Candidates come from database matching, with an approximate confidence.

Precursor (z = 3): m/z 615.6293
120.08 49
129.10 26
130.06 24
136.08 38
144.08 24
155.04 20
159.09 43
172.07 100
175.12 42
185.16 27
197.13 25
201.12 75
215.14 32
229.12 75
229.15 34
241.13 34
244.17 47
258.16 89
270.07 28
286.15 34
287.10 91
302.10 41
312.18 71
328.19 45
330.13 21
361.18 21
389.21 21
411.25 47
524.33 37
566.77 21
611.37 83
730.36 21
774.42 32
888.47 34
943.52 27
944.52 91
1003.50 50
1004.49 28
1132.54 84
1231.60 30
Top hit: NGDVDIVEDNYSLVHR
How sure: 99%
Not ruled out: none close
Error: -2.2 ppm; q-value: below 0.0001; Species: Liquorilactobacillus hordei; Precursor neutral mass: 1843.866 Da
Identified fragments: 136.08: Y immonium, 144.08: a2, 155.04: b2-NH3, 172.07: b2, 175.12: y1, 201.12: internal SL, 229.12: internal DI, 270.07: b3-NH3, 287.10: b3, 312.18: y2, 328.19: internal VDI, 330.13: internal DVD, 411.25: y3, 524.33: y4, 566.77: y9^2+, 611.37: y5, 730.36: y12^2+, 774.42: y6, 888.47: y7, 1003.50: y8, 1132.54: y9, 1231.60: y10

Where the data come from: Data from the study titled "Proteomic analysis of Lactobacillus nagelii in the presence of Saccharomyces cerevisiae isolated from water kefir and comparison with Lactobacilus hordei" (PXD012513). Experimental condition: organism: Liquorilactobacillus hordei; strain: TMW 1.1822; material: whole culture cells; treatment: none (single culture); time: 10 hour; medium: water kefir medium. The protease here was trypsin. Fragment spectra were generated by HCD and measured on Q Exactive HF.